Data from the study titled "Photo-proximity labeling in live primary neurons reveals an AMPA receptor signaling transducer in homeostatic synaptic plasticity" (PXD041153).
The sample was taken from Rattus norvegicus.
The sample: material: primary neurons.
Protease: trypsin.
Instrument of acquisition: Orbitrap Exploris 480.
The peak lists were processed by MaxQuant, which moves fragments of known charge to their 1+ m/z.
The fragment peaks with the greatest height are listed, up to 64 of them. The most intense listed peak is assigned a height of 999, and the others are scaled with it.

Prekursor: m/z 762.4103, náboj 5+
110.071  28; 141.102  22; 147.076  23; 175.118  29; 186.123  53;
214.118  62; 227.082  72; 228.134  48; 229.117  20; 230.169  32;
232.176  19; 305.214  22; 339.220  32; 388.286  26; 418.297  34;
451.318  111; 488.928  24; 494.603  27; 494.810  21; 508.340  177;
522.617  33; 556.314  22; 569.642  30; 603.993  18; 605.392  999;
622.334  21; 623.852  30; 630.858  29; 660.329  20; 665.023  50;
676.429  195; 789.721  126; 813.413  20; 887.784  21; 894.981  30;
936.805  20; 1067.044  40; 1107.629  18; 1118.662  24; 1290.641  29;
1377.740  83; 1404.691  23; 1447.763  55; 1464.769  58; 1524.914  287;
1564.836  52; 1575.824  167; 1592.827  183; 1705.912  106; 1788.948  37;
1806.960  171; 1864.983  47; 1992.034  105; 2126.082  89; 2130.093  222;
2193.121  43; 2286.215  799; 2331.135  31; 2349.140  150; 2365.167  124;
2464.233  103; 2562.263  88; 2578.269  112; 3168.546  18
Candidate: (tmtpro)-NHK(tmtpro)EEMSQLTGQNSGDVNVEINVAPGK(tmtpro)
Probability: 0.99
Mods: a TMTpro tag on the N-terminus, a TMTpro tag on K3 and a TMTpro tag on K27
Calculated monoisotopic mass: 3807.0043 Da
Residues whose order the peaks leave open: N1-H2, G11-Q12, N13-S14, G15-D16, V19-V23
What each peak is: {"y3": 605.392, "y4": 676.429, "b8": 1592.827, "y2": 508.340, "b10": 1806.960, "b16": 2365.167, "b18": 2578.269, "y1": 451.318, "b9": 1705.912, "b12": 1992.034, "b17": 2464.233, "b6": 1377.740, "int. VN": 214.118, "b7": 1464.769, "int. VN-CO": 186.123, "a8": 1564.836, "int. IN": 228.134, "b14": 2193.121, "b10-H2O": 1788.948, "b5++": 623.852, "b10-H2O++": 894.981, "imm. H": 110.071, "b7+++": 488.928, "tag ion": 305.214, "b2": 556.314, "b3++": 494.810, "int. VE": 229.117}